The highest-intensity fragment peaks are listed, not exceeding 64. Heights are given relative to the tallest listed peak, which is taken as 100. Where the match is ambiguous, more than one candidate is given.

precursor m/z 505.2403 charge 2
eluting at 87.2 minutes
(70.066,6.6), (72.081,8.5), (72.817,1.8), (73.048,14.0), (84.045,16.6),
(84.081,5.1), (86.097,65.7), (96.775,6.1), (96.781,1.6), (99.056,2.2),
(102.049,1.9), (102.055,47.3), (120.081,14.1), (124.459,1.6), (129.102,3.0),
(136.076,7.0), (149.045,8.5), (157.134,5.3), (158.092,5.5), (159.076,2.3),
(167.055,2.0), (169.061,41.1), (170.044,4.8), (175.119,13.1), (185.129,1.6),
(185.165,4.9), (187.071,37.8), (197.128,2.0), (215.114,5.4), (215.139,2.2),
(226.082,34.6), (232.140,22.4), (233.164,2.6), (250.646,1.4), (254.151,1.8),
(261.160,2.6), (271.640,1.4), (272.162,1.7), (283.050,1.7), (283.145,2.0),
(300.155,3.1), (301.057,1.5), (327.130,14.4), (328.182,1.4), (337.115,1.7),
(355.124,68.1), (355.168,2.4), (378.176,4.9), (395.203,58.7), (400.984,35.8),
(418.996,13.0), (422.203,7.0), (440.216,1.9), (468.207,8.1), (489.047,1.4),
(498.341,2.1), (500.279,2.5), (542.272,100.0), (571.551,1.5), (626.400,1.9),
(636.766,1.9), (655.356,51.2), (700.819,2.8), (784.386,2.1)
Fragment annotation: y1 at 175.119, y2 at 232.140, y3 at 395.203, y4 at 542.272, y4++ at 271.640, y5 at 655.356, y5++ at 328.182, b2 at 169.061, b3 at 226.082, b4 at 355.124, b5 at 468.207, y1-NH3 at 158.092, y2-NH3 at 215.114, y3-NH3 at 378.176, b4-H2O at 337.115, a4 at 327.130, a5 at 440.216, internal GE-CO at 159.076, internal GE at 187.071, internal LF-CO at 233.164, internal LF at 261.160, internal GEL at 300.155, E-H2O immonium at 84.045, L/I immonium at 86.097, E immonium at 102.055, F immonium at 120.081, Y immonium at 136.076
Sequence: AN(-17.03)GELFYGR, probability 75% / something unlisted, probability 25%

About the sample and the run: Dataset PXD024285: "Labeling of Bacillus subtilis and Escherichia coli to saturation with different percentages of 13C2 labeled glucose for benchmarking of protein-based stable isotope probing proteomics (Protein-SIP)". Species listed for the study: Escherichia coli and Bacillus subtilis subsp. subtilis 6051-HGW. Sample details: strain: K12; material: cells; medium: M9 minimal medium with glucose; treatment: glucose-2-13C labeling; dose: 0% 13C2 glucose (natural abundance). Enzyme used for proteolysis: trypsin. Setup: Q Exactive Plus, HCD.